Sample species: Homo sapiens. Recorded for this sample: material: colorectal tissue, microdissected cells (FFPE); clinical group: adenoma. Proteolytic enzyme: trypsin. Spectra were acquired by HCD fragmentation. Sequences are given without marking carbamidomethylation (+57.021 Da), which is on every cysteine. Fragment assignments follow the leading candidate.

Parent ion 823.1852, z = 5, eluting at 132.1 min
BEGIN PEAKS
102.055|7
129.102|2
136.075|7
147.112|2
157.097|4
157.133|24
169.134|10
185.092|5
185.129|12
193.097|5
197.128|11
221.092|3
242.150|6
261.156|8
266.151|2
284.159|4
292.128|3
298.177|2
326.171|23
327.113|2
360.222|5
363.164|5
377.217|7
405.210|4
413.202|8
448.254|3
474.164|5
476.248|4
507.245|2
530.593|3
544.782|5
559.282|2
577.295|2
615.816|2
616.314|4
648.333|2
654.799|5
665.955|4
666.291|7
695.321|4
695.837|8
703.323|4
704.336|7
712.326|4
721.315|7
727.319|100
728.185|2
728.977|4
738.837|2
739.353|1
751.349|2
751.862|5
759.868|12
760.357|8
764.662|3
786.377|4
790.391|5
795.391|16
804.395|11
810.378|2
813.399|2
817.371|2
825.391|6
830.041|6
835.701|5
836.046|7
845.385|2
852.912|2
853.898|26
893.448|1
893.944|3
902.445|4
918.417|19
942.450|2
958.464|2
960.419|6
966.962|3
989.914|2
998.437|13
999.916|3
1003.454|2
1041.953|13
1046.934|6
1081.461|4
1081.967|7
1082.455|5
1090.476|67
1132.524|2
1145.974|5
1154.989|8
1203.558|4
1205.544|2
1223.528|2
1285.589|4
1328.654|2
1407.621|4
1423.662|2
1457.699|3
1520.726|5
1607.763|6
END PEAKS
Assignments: {"147.112": "y1", "261.156": "y3", "360.222": "y4", "544.782": "y10++", "615.816": "y12++", "695.837": "y13++", "759.868": "y14++", "825.391": "y15++", "853.898": "y16++", "918.417": "y17++", "998.437": "y18++", "665.955": "y18+++", "1041.953": "y19++", "1090.476": "y20++", "727.319": "y20+++", "1154.989": "y21++", "835.701": "y23+++", "185.129": "b2", "242.150": "b3", "405.210": "b4", "476.248": "b5", "577.295": "b6", "648.333": "b7", "654.799": "b13++", "704.336": "b14++", "1520.726": "b15", "1607.763": "b16", "804.395": "b16++", "852.912": "b17++", "902.445": "b18++", "966.962": "b19++", "1203.558": "b23++", "129.102": "y1-H2O", "751.349": "y14-NH3++", "845.385": "y16-NH3++", "989.914": "y18-NH3++", "1081.461": "y20-H2O++", "1081.967": "y20-NH3++", "1145.974": "y21-H2O++", "559.282": "b6-H2O", "695.321": "b14-H2O++", "751.862": "b15-H2O++", "795.391": "b16-H2O++", "893.448": "b18-H2O++", "893.944": "b18-NH3++", "958.464": "b19-NH3++", "157.133": "a2", "377.217": "a4", "448.254": "a5", "157.097": "internal VG", "169.134": "internal PV-CO", "185.092": "internal SP", "193.097": "internal GY-CO", "197.128": "internal PV", "221.092": "internal GY", "266.151": "internal SPV-H2O", "284.159": "internal SPV", "292.128": "internal GYA", "298.177": "internal LSP", "326.171": "internal PVE", "413.202": "internal SPVE", "474.164": "internal EPSC", "102.055": "immonium E", "136.075": "immonium Y", "666.291": "y18+++ 13C"}
Sequence: AIGYATAADCGRTVLSPVEPSCEGMQCAAGQRCQVVGGK (high)
Modified residues: only the fixed ones
Elemental formula: C167H275N53O58S5
Calculated monoisotopic mass: 4110.8802 Da
Precursor mass error: +2.3 ppm
Share of listed intensity explained: 83%
Protein: IgGFc-binding protein (FCGBP, Q9Y6R7)
Location: 423-461
Species: Homo sapiens
Observed mass: 4110.890 Da
Order not shown by the fragments: A1-I2, A8-T13, G30-V35